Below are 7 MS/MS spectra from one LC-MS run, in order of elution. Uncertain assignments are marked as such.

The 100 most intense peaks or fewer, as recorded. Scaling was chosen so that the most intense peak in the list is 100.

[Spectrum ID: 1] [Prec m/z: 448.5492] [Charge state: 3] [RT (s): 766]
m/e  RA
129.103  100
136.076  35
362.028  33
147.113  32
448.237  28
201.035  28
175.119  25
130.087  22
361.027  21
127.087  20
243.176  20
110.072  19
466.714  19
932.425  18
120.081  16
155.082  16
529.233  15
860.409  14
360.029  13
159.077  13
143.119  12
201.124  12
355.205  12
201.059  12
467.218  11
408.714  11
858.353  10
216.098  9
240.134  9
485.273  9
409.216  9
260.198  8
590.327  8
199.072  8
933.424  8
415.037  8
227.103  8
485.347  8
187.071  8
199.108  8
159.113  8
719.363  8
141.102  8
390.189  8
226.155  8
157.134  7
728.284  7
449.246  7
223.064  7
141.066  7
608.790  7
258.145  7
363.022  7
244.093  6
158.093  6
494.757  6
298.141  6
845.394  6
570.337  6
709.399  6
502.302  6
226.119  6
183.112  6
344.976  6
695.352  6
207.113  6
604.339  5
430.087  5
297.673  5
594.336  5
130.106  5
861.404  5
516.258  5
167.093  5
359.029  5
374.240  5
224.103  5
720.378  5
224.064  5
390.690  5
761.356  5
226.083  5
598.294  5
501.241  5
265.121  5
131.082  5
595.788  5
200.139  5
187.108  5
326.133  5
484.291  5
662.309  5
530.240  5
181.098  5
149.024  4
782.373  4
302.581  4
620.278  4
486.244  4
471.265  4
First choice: GPSAVSGGH[Carbamidomethyl]EGGFK
Confidence: 25%
Lower-ranked matches: GPSAVSGGHE[Carbamidomethyl]GGFK (10%); another sequence or form (65%)
Explained peaks, assuming the first: 147.113 -> y1, 845.394 -> y8, 932.425 -> y9, 466.714 -> y9^2, 516.258 -> y10^2, 155.082 -> b2, 129.103 -> y1-H2O, 130.087 -> y1-NH3, 224.103 -> b3-H2O, 127.087 -> a2, 110.072 -> immonium H, 120.081 -> immonium F, 130.106 -> y1-H2O isotope, 467.218 -> y9^2 isotope, 933.424 -> y9 isotope

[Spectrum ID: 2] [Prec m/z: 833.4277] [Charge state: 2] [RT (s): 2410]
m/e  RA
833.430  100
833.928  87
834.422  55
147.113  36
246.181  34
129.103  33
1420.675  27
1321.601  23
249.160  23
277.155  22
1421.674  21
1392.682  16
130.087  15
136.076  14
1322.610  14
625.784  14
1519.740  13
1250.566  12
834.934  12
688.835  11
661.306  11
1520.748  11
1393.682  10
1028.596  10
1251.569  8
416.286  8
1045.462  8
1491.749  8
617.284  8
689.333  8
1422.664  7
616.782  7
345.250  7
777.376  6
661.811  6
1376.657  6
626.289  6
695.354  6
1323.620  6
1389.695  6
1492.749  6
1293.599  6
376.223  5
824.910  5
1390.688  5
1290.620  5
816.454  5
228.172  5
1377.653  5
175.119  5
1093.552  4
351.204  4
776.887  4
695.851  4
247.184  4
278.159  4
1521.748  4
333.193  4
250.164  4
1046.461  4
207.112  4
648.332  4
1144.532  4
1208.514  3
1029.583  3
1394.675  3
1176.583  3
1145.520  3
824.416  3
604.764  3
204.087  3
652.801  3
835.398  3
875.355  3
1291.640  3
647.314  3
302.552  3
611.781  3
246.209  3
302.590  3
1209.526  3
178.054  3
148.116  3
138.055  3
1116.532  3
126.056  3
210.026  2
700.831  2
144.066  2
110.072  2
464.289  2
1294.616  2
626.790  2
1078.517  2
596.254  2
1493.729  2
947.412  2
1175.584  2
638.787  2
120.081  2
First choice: IYVNSDRETD[Carbamidomethyl]AVVK
Confidence: 65%
Lower-ranked matches: IYVNSDRE[Carbamidomethyl]TDAVVK (5%); another sequence or form (30%)
Explained peaks, assuming the first: 147.113 -> y1, 246.181 -> y2, 345.250 -> y3, 416.286 -> y4, 1176.583 -> y10, 1290.620 -> y11, 1389.695 -> y12, 695.354 -> y12^2, 776.887 -> y13^2, 277.155 -> b2, 376.223 -> b3, 1078.517 -> b9, 1250.566 -> b10, 625.784 -> b10^2, 1321.601 -> b11, 661.306 -> b11^2, 1420.675 -> b12, 1519.740 -> b13, 129.103 -> y1-H2O, 130.087 -> y1-NH3, 228.172 -> y2-H2O, 616.782 -> b10-H2O^2, 249.160 -> a2, 1392.682 -> a12, 1491.749 -> a13, 824.416 -> precursor-H2O^2, 824.910 -> precursor-NH3^2, 833.430 -> precursor^2, 136.076 -> immonium Y, 148.116 -> y1 isotope, 247.184 -> y2 isotope, 250.164 -> a2 isotope, 278.159 -> b2 isotope, 617.284 -> b10-H2O^2 isotope, 626.289 -> b10^2 isotope, 626.790 -> b10^2 2nd isotope, 661.811 -> b11^2 isotope, 695.851 -> y12^2 isotope, 833.928 -> precursor^2 isotope, 834.422 -> precursor^2 2nd isotope, 1251.569 -> b10 isotope, 1322.610 -> b11 isotope, 1323.620 -> b11 2nd isotope, 1390.688 -> y12 isotope, 1393.682 -> a12 isotope, 1394.675 -> a12 2nd isotope, 1421.674 -> b12 isotope, 1492.749 -> a13 isotope, 1520.748 -> b13 isotope, 1521.748 -> b13 2nd isotope

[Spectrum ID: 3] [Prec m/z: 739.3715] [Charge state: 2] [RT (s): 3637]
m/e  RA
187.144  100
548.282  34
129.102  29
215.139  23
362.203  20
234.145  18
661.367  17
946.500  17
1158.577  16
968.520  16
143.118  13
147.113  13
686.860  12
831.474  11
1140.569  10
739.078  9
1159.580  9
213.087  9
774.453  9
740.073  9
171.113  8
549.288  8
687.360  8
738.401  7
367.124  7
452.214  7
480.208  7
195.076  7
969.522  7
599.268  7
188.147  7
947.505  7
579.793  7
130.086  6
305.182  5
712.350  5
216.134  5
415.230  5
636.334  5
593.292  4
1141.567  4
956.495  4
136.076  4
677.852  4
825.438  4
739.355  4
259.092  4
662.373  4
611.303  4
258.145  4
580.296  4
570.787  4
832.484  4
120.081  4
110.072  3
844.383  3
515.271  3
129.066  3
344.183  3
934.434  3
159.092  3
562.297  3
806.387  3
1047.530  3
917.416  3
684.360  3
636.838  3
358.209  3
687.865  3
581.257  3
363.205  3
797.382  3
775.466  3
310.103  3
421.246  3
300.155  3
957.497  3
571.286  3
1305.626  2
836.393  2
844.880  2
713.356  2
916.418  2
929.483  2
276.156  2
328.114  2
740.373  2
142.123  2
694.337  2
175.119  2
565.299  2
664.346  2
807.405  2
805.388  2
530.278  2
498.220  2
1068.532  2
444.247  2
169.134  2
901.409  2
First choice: AVEEIQNEFGPNK selected as M+3
Confidence: 90%
Lower-ranked matches: -
Explained peaks: 147.113 -> y1, 358.209 -> y3, 415.230 -> y4, 562.297 -> y5, 805.388 -> y7, 171.113 -> b2, 300.155 -> b3, 129.102 -> y1-H2O, 130.086 -> y1-NH3, 916.418 -> y8-NH3, 143.118 -> a2, 120.081 -> immonium F, 806.387 -> y7 isotope, 917.416 -> y8-NH3 isotope

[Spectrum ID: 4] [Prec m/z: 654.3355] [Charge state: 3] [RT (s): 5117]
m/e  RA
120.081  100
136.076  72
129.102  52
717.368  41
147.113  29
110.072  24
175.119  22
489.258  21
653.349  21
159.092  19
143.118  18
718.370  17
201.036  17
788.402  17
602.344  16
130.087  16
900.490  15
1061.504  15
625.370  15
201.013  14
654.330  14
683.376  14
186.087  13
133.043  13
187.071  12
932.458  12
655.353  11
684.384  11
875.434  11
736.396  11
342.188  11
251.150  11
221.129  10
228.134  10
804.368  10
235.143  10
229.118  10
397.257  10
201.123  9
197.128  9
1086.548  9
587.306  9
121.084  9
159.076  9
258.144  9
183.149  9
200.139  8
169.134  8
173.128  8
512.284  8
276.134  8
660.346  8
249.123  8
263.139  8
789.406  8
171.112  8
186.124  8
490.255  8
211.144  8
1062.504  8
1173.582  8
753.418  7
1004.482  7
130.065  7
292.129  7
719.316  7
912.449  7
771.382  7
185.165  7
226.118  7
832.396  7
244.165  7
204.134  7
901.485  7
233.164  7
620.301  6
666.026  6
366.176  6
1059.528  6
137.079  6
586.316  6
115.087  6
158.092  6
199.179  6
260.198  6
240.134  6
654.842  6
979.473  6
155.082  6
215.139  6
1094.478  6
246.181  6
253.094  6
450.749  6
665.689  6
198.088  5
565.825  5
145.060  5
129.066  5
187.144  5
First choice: [Carbamidomethyl]-RAGFIDASGEFQLDHIK
Confidence: 65%
Lower-ranked matches: another sequence or form (35%)
Explained peaks: 147.113 -> y1, 260.198 -> y2, 397.257 -> y3, 512.284 -> y4, 625.370 -> y5, 753.418 -> y6, 900.490 -> y7, 450.749 -> y7^2, 1086.548 -> y9, 1173.582 -> y10, 587.306 -> y10^2, 342.188 -> b3, 489.258 -> b4, 602.344 -> b5, 717.368 -> b6, 788.402 -> b7, 875.434 -> b8, 932.458 -> b9, 1061.504 -> b10, 129.102 -> y1-H2O, 130.087 -> y1-NH3, 736.396 -> y6-NH3, 771.382 -> b7-NH3, 654.330 -> precursor^3, 276.134 -> internal-AGF, 366.176 -> internal-LDH, 110.072 -> immonium H, 120.081 -> immonium F, 121.084 -> immonium F isotope, 718.370 -> b6 isotope, 789.406 -> b7 isotope, 901.485 -> y7 isotope, 1062.504 -> b10 isotope

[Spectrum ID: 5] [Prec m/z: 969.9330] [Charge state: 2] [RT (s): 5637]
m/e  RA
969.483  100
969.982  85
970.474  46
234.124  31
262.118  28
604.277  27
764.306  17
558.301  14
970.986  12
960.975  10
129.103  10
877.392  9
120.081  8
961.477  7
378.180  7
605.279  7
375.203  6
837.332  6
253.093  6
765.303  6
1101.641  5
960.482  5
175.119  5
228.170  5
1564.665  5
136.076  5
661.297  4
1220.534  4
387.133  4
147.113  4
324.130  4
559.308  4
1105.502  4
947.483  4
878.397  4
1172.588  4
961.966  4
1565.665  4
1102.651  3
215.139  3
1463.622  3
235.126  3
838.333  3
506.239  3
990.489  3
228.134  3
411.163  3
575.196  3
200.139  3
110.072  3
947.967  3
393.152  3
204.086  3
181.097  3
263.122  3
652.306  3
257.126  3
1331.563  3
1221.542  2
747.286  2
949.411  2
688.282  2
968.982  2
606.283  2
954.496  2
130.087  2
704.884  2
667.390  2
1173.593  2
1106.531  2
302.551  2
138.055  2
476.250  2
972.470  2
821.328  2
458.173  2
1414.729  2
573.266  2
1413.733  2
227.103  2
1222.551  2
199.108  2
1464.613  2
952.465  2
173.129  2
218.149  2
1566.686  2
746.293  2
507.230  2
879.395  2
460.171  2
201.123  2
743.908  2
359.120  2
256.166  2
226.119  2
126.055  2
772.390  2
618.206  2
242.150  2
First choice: [Carbamidomethyl]-GFITDQDDIIC[Carbamidomethyl]PEC[Carbamidomethyl]AK
Confidence: 70%
Lower-ranked matches: another sequence or form (30%)
Explained peaks: 147.113 -> y1, 218.149 -> y2, 378.180 -> y3, 507.230 -> y4, 604.277 -> y5, 764.306 -> y6, 877.392 -> y7, 1105.502 -> y9, 1220.534 -> y10, 1463.622 -> y12, 1564.665 -> y13, 262.118 -> b2, 375.203 -> b3, 476.250 -> b4, 129.103 -> y1-H2O, 130.087 -> y1-NH3, 200.139 -> y2-H2O, 201.123 -> y2-NH3, 746.293 -> y6-H2O, 747.286 -> y6-NH3, 972.470 -> y8-H2O, 1331.563 -> y11-NH3, 573.266 -> b5-H2O, 234.124 -> a2, 199.108 -> internal-PE-CO, 215.139 -> internal-IT, 227.103 -> internal-PE, 359.120 -> internal-DQD, 387.133 -> internal-C[Carbamidomethyl]PE, 458.173 -> internal-PEC[Carbamidomethyl]A, 460.171 -> internal-TDQD, 120.081 -> immonium F, 235.126 -> a2 isotope, 263.122 -> b2 isotope, 605.279 -> y5 isotope, 606.283 -> y5 2nd isotope, 765.303 -> y6 isotope, 878.397 -> y7 isotope, 879.395 -> y7 2nd isotope, 1221.542 -> y10 isotope, 1222.551 -> y10 2nd isotope, 1464.613 -> y12 isotope, 1565.665 -> y13 isotope

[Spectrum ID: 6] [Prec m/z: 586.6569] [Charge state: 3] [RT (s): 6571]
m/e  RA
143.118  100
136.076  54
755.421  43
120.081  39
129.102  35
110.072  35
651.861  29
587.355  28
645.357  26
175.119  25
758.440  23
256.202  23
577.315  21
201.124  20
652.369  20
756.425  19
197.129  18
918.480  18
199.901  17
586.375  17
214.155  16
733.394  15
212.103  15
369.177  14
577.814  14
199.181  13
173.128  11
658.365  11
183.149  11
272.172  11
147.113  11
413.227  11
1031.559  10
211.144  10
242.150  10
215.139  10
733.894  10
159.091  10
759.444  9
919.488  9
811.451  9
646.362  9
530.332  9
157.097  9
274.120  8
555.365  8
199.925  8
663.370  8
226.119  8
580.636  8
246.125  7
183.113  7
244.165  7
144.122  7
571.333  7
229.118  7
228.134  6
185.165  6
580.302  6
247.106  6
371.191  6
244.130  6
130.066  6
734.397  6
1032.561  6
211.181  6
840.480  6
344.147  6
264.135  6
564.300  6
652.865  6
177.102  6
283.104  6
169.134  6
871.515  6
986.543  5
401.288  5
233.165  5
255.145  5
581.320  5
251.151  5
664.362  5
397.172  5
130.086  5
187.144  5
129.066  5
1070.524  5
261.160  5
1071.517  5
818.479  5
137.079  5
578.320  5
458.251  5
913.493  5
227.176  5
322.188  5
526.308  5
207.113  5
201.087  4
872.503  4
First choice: [Carbamidomethyl]-LAELDKLYPSLWPR
Confidence: 60%
Lower-ranked matches: LAE[Carbamidomethyl]LDKLYPSLWPR (10%); another sequence or form (30%)
Explained peaks, assuming the first: 175.119 -> y1, 272.172 -> y2, 458.251 -> y3, 571.333 -> y4, 658.365 -> y5, 755.421 -> y6, 918.480 -> y7, 1031.559 -> y8, 242.150 -> b2, 371.191 -> b3, 840.480 -> b7, 255.145 -> y2-NH3, 143.118 -> a1, 214.155 -> a2, 136.076 -> immonium Y, 159.091 -> immonium W, 137.079 -> immonium Y isotope, 144.122 -> a1 isotope, 756.425 -> y6 isotope, 919.488 -> y7 isotope, 1032.561 -> y8 isotope

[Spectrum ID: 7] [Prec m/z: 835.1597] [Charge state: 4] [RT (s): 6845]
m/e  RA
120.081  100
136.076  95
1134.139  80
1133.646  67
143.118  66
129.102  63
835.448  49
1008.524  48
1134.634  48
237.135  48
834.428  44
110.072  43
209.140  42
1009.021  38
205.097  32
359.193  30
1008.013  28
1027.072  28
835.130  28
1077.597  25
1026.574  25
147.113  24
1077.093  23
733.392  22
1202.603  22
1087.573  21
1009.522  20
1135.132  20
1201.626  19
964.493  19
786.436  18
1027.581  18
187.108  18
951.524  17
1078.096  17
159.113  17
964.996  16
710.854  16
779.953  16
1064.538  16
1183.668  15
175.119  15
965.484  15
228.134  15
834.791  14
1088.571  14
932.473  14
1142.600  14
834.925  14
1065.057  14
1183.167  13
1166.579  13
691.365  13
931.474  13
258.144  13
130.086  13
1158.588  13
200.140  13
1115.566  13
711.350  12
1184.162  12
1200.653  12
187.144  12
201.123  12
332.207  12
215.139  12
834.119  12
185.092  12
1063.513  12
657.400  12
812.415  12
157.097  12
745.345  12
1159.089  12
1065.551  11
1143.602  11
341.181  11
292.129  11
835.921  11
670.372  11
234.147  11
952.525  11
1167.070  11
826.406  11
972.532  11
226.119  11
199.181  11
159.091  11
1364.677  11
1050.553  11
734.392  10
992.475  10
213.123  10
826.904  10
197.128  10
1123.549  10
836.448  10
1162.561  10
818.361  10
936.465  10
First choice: FGSPSFASLPHFYSADPYYLDSVEGLKPDK selected as M+3
Confidence: 90%
Lower-ranked matches: -
Explained peaks: 147.113 -> y1, 359.193 -> y3, 657.400 -> y6, 786.436 -> y7, 972.532 -> y9, 1087.573 -> y10, 1200.653 -> y11, 812.415 -> y14^2, 205.097 -> b2, 292.129 -> b3, 1063.513 -> b29^3, 129.102 -> y1-H2O, 130.086 -> y1-NH3, 341.181 -> y3-H2O, 110.072 -> immonium H, 120.081 -> immonium F, 136.076 -> immonium Y, 1088.571 -> y10 isotope

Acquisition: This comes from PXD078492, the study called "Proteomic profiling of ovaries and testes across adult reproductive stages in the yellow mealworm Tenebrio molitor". Sample source (organism): Tenebrio molitor. The digesting enzyme was trypsin. Instrument: Q Exactive HF; fragmentation: HCD.